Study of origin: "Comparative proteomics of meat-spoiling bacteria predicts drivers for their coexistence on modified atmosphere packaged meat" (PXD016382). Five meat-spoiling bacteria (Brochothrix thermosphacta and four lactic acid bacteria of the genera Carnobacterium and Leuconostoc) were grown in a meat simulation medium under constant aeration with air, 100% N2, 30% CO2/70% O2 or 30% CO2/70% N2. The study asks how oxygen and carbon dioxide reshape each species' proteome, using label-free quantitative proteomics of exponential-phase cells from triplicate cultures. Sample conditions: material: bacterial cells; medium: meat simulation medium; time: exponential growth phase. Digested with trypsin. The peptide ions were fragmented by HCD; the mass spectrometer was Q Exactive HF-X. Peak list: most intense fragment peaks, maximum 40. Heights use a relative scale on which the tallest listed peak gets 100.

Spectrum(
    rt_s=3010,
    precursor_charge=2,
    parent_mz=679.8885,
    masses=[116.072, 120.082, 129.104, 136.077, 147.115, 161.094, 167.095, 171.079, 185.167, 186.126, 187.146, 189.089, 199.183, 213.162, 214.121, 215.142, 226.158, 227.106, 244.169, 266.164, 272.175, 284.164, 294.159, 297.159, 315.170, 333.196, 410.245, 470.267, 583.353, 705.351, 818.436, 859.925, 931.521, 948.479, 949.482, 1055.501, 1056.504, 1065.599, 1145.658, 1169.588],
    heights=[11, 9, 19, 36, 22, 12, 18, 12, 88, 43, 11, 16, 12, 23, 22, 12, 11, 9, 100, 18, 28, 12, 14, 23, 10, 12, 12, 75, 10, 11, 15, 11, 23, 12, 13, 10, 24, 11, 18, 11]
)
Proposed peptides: {"NVTIIIDEAAATK": "very strong, 99%"}
Molecular formula: C59H103N15O21; Precursor mass error: +12.6 ppm; Residues the ladder does not order: N1-V2, D7-T12
Fragment assignments: 129.104 -> y1-H2O | 147.115 -> y1 | 186.126 -> a2 | 214.121 -> b2 | 297.159 -> b3-H2O | 315.170 -> b3 | 410.245 -> b4-H2O | 705.351 -> y7 | 818.436 -> y8 | 931.521 -> y9 | 1145.658 -> y11